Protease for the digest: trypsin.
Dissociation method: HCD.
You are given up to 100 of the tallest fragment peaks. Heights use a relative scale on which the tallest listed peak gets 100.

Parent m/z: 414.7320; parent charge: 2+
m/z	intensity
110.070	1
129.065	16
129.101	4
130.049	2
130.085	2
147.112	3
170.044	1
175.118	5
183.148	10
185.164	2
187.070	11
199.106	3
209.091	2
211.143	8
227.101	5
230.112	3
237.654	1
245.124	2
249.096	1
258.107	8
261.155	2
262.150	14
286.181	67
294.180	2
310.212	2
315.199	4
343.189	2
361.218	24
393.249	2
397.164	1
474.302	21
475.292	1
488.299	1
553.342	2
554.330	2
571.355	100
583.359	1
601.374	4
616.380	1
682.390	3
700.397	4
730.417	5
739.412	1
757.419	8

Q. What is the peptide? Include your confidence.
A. AGEPLVSR (prob. 0.99)

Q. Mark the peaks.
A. 129.07 b2 | 175.12 y1 | 183.15 internal-PL-CO | 187.07 internal-GE | 199.11 internal-EP-CO | 209.09 internal-EP-H2O | 211.14 internal-PL | 227.10 internal-EP | 230.11 a3 | 237.65 y4^2+ | 245.12 y2-NH3 | 258.11 b3 | 262.15 y2 | 286.18 y5^2+ | 310.21 internal-PLV | 361.22 y3 | 474.30 y4 | 553.34 y5-H2O | 554.33 y5-NH3 | 571.36 y5 | 682.39 y6-H2O | 700.40 y6 | 739.41 y7-H2O | 757.42 y7

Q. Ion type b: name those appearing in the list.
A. b2 and b3.

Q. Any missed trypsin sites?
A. Missed cleavages: none.

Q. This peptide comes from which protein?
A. Serine/threonine-protein phosphatase (FGENESH: predicted gene_1.603, A0A061AM61, Rhodotorula toruloides), residues 292 to 299; the same sequence is also encoded elsewhere (other genes: 1).

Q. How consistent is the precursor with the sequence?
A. Taking 414.7323 as the calculated m/z, the error equals -0.8 ppm.